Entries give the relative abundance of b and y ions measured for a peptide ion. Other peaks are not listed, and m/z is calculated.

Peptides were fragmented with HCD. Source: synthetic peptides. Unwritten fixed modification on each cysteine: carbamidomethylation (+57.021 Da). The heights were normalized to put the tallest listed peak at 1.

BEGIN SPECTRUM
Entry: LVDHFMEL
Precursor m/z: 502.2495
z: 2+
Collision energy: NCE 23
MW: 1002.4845
No.	m/z (Th)	height	annotation
1	132.102	0.54	y1
2	213.160	0.12	b2
3	261.145	0.10	y2
4	306.661	0.01	b5++
5	328.187	0.01	b3
6	372.181	0.03	b6++
7	392.185	0.02	y3
8	436.702	0.27	b7++
9	465.246	0.04	b4
10	539.253	0.01	y4
11	612.314	0.18	b5
12	743.354	0.51	b6
13	791.339	0.28	y6
14	872.397	1.00	b7
15	890.408	0.11	y7
END SPECTRUM

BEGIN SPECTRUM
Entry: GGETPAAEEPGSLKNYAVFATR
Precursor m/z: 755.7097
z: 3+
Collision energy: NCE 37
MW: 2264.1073
No.	m/z (Th)	height	annotation
1	115.050	0.52	b2
2	175.119	0.34	y1
3	244.093	0.65	b3
4	276.167	0.08	y2
5	345.140	0.25	b4
6	347.204	0.16	y3
7	442.193	0.05	b5
8	494.272	0.46	y4
9	535.293	0.08	y9++
10	593.341	0.32	y5
11	635.351	0.05	y11++
12	663.862	0.04	y12++
13	664.378	0.57	y6
14	712.388	1.00	y13++
15	776.910	0.07	y14++
16	827.441	0.49	y7
17	876.949	0.18	y16++
18	912.468	0.20	y17++
19	941.484	0.87	y8
20	960.994	0.17	y18++
21	1069.579	0.35	y9
22	1182.663	0.14	y10
23	1269.695	0.07	y11
24	1326.716	0.15	y12
25	1423.769	0.94	y13
26	1552.812	0.09	y14
27	1681.854	0.04	y15
END SPECTRUM

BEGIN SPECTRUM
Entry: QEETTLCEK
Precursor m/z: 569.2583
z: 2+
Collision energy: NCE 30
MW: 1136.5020
No.	m/z (Th)	height	annotation
1	147.113	0.20	y1
2	258.108	0.20	b2
3	276.155	0.23	y2
4	325.663	0.03	y5++
5	376.186	0.04	y6++
6	387.151	0.06	b3
7	436.186	0.94	y3
8	549.270	0.76	y4
9	650.318	1.00	y5
10	751.365	0.90	y6
11	880.408	0.83	y7
12	991.404	0.08	b8
13	1009.451	0.19	y8
END SPECTRUM

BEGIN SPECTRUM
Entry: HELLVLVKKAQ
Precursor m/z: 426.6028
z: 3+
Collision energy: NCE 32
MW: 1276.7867
No.	m/z (Th)	height	annotation
1	147.076	0.16	y1
2	218.114	0.06	y2
3	267.109	0.45	b2
4	287.190	0.06	y5++
5	343.732	0.09	y6++
6	346.208	0.43	y3
7	380.193	0.65	b3
8	393.266	0.04	y7++
9	449.808	0.02	y8++
10	474.303	0.59	y4
11	493.277	1.00	b4
12	506.350	0.01	y9++
13	573.372	0.50	y5
14	592.345	0.67	b5
15	686.456	0.20	y6
16	705.429	0.16	b6
17	785.524	0.05	y7
18	804.498	0.03	b7
19	898.608	0.02	y8
END SPECTRUM

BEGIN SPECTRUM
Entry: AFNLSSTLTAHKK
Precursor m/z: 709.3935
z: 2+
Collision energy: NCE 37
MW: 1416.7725
No.	m/z (Th)	height	annotation
1	147.113	0.12	y1
2	219.113	0.81	b2
3	275.208	0.22	y2
4	333.156	0.79	b3
5	412.267	0.52	y3
6	446.240	0.04	b4
7	483.304	0.23	y4
8	486.777	0.07	y9++
9	584.352	0.27	y5
10	600.341	0.03	y11++
11	697.436	0.15	y6
12	798.483	0.22	y7
13	885.515	0.47	y8
14	972.547	1.00	y9
15	1085.631	0.29	y10
16	1199.674	0.18	y11
END SPECTRUM

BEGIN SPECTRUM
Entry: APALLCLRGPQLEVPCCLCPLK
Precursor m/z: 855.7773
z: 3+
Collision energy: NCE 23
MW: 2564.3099
No.	m/z (Th)	height	annotation
1	147.113	0.02	y1
2	169.097	0.11	b2
3	240.134	0.17	b3
4	260.197	0.01	y2
5	353.218	0.20	b4
6	357.250	0.10	y3
7	448.263	0.01	b8++
8	466.302	0.15	b5
9	476.773	0.01	b9++
10	517.280	0.04	y4
11	524.243	0.56	y8++
12	573.777	0.12	y9++
13	589.329	0.15	b11++
14	626.333	0.07	b6
15	630.364	0.02	y5
16	645.871	0.15	b12++
17	694.840	0.01	y11++
18	710.392	0.73	b13++
19	739.417	0.04	b7
20	759.927	0.80	b14++
21	790.395	0.02	y6
22	807.396	0.03	y13++
23	808.453	0.02	b15++
24	835.907	0.04	y14++
25	888.468	0.01	b16++
26	895.518	0.07	b8
27	913.957	0.10	y15++
28	950.426	0.04	y7
29	952.540	0.02	b9
30	968.484	0.01	b17++
31	970.499	0.11	y16++
32	1025.026	0.02	b18++
33	1047.478	1.00	y8
34	1050.515	0.42	y17++
35	1105.041	0.03	b19++
36	1107.057	0.47	y18++
37	1146.547	0.13	y9
38	1163.599	0.18	y19++
39	1177.651	0.02	b11
40	1199.117	0.21	y20++
41	1210.109	0.01	b21++
42	1247.644	0.01	y21++
43	1275.589	0.08	y10
44	1290.735	0.02	b12
45	1388.673	0.03	y11
46	1419.778	0.04	b13
47	1518.846	0.14	b14
48	1670.806	0.01	y14
END SPECTRUM

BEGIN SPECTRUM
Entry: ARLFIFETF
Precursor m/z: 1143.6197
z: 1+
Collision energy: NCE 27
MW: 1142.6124
No.	m/z (Th)	height	annotation
1	166.086	0.09	y1
2	601.382	0.15	b5
3	748.450	0.13	b6
4	877.493	1.00	b7
END SPECTRUM

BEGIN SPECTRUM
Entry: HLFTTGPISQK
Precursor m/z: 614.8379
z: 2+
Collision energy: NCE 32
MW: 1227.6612
No.	m/z (Th)	height	annotation
1	147.113	0.12	y1
2	251.150	1.00	b2
3	275.171	0.06	y2
4	329.171	0.01	b6++
5	362.203	0.26	y3
6	377.698	0.05	b7++
7	398.219	0.10	b3
8	475.287	0.01	y4
9	477.756	0.02	b9++
10	499.266	0.03	b4
11	572.340	0.11	y5
12	600.314	0.04	b5
13	629.362	0.21	y6
14	657.336	0.17	b6
15	730.409	0.16	y7
16	754.388	0.02	b7
17	831.457	0.25	y8
18	867.472	0.08	b8
19	954.504	0.04	b9
20	978.525	0.88	y9
21	1082.563	0.02	b10
22	1091.609	0.23	y10
END SPECTRUM

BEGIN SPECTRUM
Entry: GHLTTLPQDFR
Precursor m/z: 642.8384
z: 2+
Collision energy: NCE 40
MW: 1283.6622
No.	m/z (Th)	height	annotation
1	175.119	0.38	y1
2	195.088	1.00	b2
3	308.172	0.20	b3
4	322.187	0.62	y2
5	409.219	0.03	b4
6	437.214	0.04	y3
7	510.267	0.02	b5
8	565.273	0.02	y4
9	662.326	0.17	y5
10	775.410	0.06	y6
11	876.457	0.08	y7
12	977.505	0.14	y8
13	1090.589	0.09	y9
END SPECTRUM

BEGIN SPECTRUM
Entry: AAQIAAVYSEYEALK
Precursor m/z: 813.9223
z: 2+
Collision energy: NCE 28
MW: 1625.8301
No.	m/z (Th)	height	annotation
1	136.074	0.01	Imm-Y
2	143.081	0.15	b2
3	147.113	0.07	y1
4	260.197	0.05	y2
5	271.140	1.00	b3
6	331.234	0.11	y3
7	384.224	0.36	b4
8	455.261	0.29	b5
9	460.277	0.09	y4
10	526.298	0.30	b6
11	622.314	0.01	y11++
12	623.340	0.10	y5
13	625.367	0.13	b7
14	742.885	0.01	y13++
15	752.383	0.09	y6
16	788.430	0.04	b8
17	839.415	0.28	y7
18	875.462	0.01	b9
19	1002.478	0.69	y8
20	1004.505	0.01	b10
21	1101.546	0.42	y9
22	1172.583	0.67	y10
23	1243.620	0.73	y11
24	1296.611	0.01	b12
25	1356.705	0.23	y12
26	1367.648	0.01	b13
27	1484.763	0.01	y13
END SPECTRUM

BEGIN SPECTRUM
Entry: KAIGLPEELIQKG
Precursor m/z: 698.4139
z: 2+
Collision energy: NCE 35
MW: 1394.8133
No.	m/z (Th)	height	annotation
1	200.139	0.33	b2
2	204.134	1.00	y2
3	290.694	0.01	b6++
4	313.223	0.42	b3
5	332.193	0.32	y3
6	370.245	0.36	b4
7	419.737	0.05	b8++
8	445.277	0.19	y4
9	457.253	0.07	y8++
10	476.279	0.02	b9++
11	483.329	0.85	b5
12	513.795	0.01	y9++
13	558.361	0.10	y5
14	580.382	0.02	b6
15	687.404	0.05	y6
16	709.424	0.07	b7
17	816.446	0.02	y7
18	838.467	0.38	b8
19	913.499	0.43	y8
20	951.551	0.36	b9
21	1026.583	0.03	y9
22	1064.635	0.15	b10
23	1083.604	0.11	y10
24	1192.694	0.03	b11
25	1196.688	0.03	y11
26	1267.726	0.01	y12
END SPECTRUM

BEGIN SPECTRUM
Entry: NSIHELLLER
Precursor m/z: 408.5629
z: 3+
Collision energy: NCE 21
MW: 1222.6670
No.	m/z (Th)	height	annotation
1	175.119	0.06	y1
2	202.082	0.07	b2
3	209.126	0.14	y3++
4	265.668	0.09	y4++
5	291.138	0.01	b5++
6	304.162	0.39	y2
7	322.211	0.01	y5++
8	347.680	0.02	b6++
9	404.222	0.01	b7++
10	417.246	1.00	y3
11	452.225	0.01	b4
12	455.261	0.28	y7++
13	511.803	0.37	y8++
14	530.330	0.28	y4
15	555.319	0.44	y9++
16	581.268	0.05	b5
17	643.414	0.06	y5
18	694.352	0.11	b6
19	772.456	0.10	y6
20	807.436	0.04	b7
21	909.515	0.02	y7
END SPECTRUM